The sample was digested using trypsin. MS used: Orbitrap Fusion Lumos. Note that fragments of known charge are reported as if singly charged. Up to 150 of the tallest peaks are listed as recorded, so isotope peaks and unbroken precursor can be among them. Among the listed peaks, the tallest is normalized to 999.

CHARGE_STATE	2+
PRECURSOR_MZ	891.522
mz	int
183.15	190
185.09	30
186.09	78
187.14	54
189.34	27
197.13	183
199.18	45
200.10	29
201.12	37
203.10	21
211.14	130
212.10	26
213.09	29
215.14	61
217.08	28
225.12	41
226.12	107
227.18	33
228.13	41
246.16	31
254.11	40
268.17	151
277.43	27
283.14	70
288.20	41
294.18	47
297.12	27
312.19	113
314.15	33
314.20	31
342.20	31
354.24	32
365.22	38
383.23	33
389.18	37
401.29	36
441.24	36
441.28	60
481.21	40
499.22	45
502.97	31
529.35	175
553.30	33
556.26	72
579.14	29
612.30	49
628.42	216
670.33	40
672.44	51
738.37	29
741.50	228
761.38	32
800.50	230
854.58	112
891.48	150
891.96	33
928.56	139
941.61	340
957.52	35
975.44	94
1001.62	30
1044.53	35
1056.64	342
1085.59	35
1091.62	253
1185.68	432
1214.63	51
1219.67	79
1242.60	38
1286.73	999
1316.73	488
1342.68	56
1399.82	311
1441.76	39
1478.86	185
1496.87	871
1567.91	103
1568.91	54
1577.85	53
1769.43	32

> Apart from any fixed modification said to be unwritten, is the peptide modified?
Modifications to report: none.

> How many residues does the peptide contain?
Residues: 16.

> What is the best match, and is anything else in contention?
{"LTAPLTEDSLLVQIIR": "99%"}

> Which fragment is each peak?
* 183.15 = int PL-CO
* 187.14 = a(2)
* 197.13 = b(2)-H2O
* 199.18 = int LL-CO
* 201.12 = int SL
* 211.14 = int PL
* 215.14 = b(2)
* 227.18 = int LL
* 228.13 = int VQ
* 268.17 = b(3)-H2O
* 288.20 = y(2)
* 294.18 = int PLT-H2O
* 312.19 = int PLT
* 365.22 = b(4)-H2O
* 383.23 = b(4)
* 401.29 = y(3)
* 441.24 = int PLTE
* 529.35 = y(4)
* 556.26 = int PLTED
* 628.42 = y(5)
* 741.50 = y(6)
* 854.58 = y(7)
* 941.61 = y(8)
* 1056.64 = y(9)
* 1185.68 = y(10)
* 1286.73 = y(11)
* 1399.82 = y(12)
* 1478.86 = y(13)-H2O
* 1496.87 = y(13)
* 1567.91 = y(14)
* 1568.91 = y(14) M+1

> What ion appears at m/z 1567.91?
Identity of m/z 1567.91: y(14) - the last 14 residues (APLTEDSLLVQIIR), charge 1+.

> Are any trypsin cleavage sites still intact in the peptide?
Missed sites: 0.

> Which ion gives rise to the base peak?
The ion observed at m/z 1286.73 is y(11). It represents the last 11 residues (TEDSLLVQIIR), charge 1+.